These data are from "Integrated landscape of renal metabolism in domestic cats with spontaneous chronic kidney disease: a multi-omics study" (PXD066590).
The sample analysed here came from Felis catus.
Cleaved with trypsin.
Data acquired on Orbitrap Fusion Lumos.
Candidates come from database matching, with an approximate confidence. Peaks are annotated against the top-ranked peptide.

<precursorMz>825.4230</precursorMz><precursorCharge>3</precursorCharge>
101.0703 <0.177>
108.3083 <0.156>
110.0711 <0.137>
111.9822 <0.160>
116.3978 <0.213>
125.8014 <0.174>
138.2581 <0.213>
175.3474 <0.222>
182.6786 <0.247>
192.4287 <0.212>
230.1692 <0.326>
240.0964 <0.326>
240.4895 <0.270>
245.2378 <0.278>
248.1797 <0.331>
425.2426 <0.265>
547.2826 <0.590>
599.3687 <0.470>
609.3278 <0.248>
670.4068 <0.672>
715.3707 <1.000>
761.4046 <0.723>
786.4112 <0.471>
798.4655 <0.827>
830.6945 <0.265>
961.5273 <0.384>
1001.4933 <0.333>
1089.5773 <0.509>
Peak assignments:
y5	547.28
y7	715.37
y8	786.41
y10	1001.49
b3	599.37
b4	670.41
b5	798.47
b6	961.53
b7	1089.58
Q immonium	101.07
cleaved tag	230.17
Candidates, best first: {"(+229.16)-QQLAQYQQQQSQAPAPSTSR": "90%"}
PTMs: a TMT 6/10/11-plex tag on the N-terminus; From protein: Pre-mRNA-splicing regulator WTAP (WTAP, A0ABI7Z3W3); Protein positions: 234-253; Stretches of unproven order: Q1-L3, S11-Q12, P14-A15, P16-R20